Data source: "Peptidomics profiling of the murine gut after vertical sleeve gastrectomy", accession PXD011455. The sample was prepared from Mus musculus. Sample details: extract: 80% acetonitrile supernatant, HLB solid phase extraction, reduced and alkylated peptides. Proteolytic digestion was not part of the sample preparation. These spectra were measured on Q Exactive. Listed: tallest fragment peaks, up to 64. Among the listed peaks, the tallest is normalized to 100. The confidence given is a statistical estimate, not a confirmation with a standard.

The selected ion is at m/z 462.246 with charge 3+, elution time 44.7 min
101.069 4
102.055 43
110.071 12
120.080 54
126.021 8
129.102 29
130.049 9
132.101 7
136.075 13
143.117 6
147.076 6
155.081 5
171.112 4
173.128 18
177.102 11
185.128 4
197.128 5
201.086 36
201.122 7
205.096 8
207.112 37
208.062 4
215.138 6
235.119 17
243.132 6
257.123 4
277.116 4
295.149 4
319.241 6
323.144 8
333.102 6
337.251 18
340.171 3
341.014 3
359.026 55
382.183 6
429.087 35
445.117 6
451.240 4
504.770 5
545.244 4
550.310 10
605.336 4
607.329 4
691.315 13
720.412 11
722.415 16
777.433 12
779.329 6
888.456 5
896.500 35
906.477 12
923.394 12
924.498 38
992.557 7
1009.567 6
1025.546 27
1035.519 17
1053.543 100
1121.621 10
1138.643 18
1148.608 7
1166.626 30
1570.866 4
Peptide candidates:
#1 AGGHKVGLGFELEA (prob. 99%)
PTMs: none; Calculated monoisotopic mass: 1383.7147 Da; Explained intensity: 47%; Protein: Non-selective voltage-gated ion channel VDAC3 (Vdac3, Q60931); Location: 270-283; Observed mass: 1383.716 Da; Order taken from the database: A1-H4, E13-A14
Assigned peaks: 323.14 = b4; 451.24 = b5; 550.31 = b6; 607.33 = b7; 720.41 = b8; 777.43 = b9; 924.50 = b10; 1053.54 = b11; 1166.63 = b12; 201.09 = y2-H2O; 1148.61 = b12-H2O; 101.07 = a2; 295.15 = a4; 896.50 = a10; 1025.55 = a11; 102.06 = imm. E; 110.07 = imm. H; 120.08 = imm. F